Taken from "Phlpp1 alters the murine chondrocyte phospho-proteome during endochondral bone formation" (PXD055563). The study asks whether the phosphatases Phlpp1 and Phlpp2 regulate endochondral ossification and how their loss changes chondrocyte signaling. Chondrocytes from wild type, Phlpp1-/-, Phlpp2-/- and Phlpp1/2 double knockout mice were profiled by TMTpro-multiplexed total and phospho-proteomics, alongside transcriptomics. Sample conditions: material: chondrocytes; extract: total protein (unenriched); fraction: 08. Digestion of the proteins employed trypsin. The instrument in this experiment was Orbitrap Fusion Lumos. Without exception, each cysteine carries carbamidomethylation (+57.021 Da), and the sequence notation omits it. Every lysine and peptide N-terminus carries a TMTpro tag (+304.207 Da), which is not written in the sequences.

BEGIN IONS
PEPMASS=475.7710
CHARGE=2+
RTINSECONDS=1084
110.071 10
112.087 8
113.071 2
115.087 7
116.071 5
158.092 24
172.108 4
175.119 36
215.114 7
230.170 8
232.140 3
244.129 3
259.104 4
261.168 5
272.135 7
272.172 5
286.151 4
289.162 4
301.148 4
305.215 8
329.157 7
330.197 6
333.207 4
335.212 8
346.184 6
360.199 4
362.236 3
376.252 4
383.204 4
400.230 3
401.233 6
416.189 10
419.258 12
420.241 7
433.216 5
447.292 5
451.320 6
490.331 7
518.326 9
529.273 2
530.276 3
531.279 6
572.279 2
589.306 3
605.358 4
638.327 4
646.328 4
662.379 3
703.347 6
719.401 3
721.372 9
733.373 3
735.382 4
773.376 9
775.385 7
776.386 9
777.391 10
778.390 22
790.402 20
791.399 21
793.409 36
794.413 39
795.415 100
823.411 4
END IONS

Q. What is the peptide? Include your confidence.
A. GGVSGGGR - 99%

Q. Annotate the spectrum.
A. R-NH3 immonium 112.09, y1-NH3 158.09, y1 175.12, y2-NH3 215.11, y2 232.14, int. GVS 244.13, int. SGGG 259.10, y3-NH3 272.14, y7-H2O++ 286.15, y3 289.16, int. GVSG 301.15, cleaved tag 305.22, y4-NH3 329.16, y4 346.18, b1 362.24, y5-NH3 416.19, b2 419.26, y5 433.22, a3 490.33, b3 518.33, y7-NH3 572.28, y7 589.31, b4 605.36, b5 662.38, b6 719.40

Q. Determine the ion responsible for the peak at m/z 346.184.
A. m/z 346.184 corresponds to y4, i.e. the last 4 residues (GGGR), charge 1+.

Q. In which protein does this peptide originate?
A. Angiomotin-like protein 2 (Amotl2, Q8K371), residues 135 to 142.

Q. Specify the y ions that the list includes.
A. y1, y2, y3, y4, y5 and y7.